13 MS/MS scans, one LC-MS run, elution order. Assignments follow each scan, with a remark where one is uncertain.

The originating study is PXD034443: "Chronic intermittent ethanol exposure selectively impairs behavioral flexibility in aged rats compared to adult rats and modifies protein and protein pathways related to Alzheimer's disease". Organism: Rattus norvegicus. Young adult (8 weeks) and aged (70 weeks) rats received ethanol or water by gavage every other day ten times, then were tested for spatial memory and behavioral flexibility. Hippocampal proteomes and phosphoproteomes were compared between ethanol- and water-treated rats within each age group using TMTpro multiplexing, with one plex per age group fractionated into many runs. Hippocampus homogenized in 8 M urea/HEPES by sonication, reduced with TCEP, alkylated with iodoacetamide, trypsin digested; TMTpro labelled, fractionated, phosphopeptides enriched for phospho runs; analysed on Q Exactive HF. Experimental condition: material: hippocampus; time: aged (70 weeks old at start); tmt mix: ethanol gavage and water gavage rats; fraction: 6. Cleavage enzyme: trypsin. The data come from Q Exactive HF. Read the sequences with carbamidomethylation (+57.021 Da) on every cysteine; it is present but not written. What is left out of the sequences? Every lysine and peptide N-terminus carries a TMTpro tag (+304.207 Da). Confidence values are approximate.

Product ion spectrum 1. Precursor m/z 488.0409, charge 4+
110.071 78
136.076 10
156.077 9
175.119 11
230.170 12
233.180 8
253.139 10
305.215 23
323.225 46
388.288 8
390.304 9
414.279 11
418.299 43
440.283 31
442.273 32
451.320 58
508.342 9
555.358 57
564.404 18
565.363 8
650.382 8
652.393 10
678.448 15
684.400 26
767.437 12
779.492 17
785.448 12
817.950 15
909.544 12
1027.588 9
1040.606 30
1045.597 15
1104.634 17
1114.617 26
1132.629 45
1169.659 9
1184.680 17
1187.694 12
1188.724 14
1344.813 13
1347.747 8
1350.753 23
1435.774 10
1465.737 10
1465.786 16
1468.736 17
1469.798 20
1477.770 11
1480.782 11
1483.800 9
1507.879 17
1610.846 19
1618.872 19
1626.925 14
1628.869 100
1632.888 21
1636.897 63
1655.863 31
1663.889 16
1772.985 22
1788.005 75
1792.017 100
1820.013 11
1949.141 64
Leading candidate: unidentified

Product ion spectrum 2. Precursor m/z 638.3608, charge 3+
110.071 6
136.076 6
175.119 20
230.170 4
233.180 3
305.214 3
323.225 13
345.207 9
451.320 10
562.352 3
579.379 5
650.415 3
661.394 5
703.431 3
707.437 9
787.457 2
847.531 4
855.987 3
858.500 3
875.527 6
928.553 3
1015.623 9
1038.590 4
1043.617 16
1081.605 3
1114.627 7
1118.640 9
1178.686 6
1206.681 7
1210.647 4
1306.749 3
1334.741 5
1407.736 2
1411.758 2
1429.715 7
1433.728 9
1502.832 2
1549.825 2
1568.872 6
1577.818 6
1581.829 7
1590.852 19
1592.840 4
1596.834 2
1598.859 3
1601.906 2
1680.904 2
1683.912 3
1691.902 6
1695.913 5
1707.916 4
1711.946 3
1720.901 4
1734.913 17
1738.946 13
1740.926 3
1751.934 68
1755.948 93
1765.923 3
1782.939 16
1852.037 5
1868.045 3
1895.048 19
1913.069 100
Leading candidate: unassigned
Seems to contain ions of: RAEITPAYGAQK, 3+, precursor 638.38. Ions: y1 = 451.320, y2 = 579.379, y3 = 650.415, b3 = 661.394, y4 = 707.437, b5 = 875.527, y7 = 1038.590, b7 = 1043.617, b8 = 1206.681, b10 = 1334.741

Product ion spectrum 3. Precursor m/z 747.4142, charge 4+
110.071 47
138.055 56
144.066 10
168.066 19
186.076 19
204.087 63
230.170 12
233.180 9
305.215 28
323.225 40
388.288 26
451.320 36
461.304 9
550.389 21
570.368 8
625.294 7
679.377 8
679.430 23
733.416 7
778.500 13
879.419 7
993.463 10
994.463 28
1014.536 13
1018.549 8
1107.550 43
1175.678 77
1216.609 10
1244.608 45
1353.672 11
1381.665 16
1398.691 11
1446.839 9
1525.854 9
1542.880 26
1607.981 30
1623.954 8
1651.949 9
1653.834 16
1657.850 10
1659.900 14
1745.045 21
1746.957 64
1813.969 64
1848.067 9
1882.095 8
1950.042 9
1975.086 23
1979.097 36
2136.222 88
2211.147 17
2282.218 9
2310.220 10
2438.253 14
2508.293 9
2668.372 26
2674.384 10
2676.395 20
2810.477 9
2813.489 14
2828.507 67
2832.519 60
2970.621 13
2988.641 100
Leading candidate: no confident match

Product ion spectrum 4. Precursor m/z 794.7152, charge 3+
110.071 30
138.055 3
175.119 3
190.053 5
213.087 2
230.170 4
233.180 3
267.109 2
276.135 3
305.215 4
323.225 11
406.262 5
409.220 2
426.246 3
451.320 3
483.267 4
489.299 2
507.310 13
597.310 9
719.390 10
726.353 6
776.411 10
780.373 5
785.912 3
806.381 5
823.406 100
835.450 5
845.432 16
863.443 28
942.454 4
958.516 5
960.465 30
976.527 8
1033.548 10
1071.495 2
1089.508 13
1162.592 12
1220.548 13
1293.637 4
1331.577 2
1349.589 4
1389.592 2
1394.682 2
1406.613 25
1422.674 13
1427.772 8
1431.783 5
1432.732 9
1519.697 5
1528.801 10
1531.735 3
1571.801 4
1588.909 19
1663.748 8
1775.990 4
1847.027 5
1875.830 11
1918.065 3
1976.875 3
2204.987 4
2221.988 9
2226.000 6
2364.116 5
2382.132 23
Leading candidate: no peptide assigned

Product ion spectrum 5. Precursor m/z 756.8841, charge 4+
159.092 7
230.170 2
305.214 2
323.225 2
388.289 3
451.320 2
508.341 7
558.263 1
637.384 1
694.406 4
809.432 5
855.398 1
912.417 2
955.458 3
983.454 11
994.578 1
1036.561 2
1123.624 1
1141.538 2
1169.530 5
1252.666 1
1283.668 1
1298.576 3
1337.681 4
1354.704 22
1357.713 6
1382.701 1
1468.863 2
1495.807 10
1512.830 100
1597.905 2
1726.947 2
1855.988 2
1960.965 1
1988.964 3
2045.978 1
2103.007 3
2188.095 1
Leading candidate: unidentified

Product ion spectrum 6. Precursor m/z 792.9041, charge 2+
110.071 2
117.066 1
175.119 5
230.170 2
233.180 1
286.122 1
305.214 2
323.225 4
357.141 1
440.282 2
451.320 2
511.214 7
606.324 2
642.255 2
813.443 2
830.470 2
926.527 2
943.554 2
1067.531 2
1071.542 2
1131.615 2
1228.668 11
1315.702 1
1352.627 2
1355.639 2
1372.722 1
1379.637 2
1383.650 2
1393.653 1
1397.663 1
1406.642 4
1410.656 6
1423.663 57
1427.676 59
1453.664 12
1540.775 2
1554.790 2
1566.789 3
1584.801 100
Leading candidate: no peptide assigned

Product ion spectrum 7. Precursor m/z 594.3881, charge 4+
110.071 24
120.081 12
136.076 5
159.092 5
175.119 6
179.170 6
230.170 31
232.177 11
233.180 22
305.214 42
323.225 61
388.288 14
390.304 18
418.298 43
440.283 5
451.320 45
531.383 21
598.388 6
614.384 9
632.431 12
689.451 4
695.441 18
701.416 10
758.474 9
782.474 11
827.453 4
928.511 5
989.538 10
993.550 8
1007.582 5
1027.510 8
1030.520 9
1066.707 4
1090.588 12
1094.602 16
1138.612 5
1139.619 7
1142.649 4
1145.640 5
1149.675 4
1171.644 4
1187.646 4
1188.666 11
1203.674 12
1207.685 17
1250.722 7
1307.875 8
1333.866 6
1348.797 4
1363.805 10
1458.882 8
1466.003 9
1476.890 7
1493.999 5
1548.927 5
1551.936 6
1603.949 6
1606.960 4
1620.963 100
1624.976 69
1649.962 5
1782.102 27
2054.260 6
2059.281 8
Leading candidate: GKKPGIVSPFK - 90%
Labelled peaks: imm(F) = 120.081, tag ion = 305.214, y1 = 451.320, y2 = 598.388, y3 = 695.441, y4 = 782.474, a6 = 1466.003, b6 = 1493.999

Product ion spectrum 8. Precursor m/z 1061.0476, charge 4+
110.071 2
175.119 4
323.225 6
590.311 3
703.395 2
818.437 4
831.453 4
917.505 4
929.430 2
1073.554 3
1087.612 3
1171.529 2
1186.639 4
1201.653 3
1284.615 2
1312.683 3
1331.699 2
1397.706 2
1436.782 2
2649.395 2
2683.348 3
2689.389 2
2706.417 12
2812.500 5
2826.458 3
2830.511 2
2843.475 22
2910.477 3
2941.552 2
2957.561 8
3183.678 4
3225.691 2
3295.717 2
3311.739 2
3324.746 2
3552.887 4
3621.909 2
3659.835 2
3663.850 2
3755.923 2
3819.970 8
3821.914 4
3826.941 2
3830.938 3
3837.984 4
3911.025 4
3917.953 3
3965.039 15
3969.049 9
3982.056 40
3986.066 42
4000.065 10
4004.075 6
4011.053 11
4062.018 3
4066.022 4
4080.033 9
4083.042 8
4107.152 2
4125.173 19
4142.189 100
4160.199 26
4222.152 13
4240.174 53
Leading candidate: no confident match

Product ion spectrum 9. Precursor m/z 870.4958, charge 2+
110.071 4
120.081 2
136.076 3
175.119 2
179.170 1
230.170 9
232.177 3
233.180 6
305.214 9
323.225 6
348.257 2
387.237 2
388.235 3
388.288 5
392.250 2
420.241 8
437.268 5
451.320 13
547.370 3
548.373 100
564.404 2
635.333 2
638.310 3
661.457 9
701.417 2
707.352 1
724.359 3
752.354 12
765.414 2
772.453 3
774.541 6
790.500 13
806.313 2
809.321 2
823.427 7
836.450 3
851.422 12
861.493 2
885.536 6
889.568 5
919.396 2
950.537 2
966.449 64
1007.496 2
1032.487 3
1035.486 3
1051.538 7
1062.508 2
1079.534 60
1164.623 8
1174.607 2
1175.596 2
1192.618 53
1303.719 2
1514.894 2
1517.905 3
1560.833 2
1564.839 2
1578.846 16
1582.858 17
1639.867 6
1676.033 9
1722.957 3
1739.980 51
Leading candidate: unidentified

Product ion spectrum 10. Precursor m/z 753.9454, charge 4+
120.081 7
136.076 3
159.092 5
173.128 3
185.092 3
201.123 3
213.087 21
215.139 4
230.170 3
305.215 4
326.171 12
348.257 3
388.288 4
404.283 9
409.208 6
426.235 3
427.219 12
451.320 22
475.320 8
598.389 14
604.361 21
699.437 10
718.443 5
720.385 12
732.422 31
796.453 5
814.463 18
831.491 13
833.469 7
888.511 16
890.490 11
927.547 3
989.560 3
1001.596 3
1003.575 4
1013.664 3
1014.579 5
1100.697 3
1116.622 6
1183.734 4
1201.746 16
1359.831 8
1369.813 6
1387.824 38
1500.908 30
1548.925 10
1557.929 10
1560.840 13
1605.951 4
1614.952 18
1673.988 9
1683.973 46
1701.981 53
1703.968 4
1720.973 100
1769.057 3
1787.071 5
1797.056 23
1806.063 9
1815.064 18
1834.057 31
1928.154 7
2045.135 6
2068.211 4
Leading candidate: not identified

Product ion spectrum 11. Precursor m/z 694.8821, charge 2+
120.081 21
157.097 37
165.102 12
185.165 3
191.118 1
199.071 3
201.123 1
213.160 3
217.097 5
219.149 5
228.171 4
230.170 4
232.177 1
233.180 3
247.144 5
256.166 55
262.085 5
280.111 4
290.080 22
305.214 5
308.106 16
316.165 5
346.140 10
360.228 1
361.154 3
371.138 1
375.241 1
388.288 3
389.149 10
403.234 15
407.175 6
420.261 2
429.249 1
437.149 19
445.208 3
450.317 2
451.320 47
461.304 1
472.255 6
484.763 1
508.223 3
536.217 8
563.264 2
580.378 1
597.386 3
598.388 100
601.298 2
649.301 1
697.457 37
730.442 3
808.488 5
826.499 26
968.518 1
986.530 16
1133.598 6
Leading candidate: unknown

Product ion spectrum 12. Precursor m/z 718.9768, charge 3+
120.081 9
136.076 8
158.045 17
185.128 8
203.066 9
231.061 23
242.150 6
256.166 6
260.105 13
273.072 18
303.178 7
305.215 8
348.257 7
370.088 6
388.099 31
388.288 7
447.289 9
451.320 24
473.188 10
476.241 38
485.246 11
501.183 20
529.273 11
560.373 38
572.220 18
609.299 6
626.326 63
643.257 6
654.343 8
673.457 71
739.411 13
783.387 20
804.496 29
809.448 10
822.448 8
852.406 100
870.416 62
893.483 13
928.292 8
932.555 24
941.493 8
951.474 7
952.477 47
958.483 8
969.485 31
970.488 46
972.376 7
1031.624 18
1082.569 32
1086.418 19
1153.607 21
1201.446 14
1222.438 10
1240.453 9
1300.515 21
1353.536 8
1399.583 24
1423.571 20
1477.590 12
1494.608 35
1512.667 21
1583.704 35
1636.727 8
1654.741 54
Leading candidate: none found

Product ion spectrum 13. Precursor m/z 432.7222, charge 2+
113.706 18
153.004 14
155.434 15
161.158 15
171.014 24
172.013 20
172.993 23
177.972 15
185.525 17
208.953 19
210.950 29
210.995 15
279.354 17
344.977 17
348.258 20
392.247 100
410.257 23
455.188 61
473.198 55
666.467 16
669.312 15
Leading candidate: none found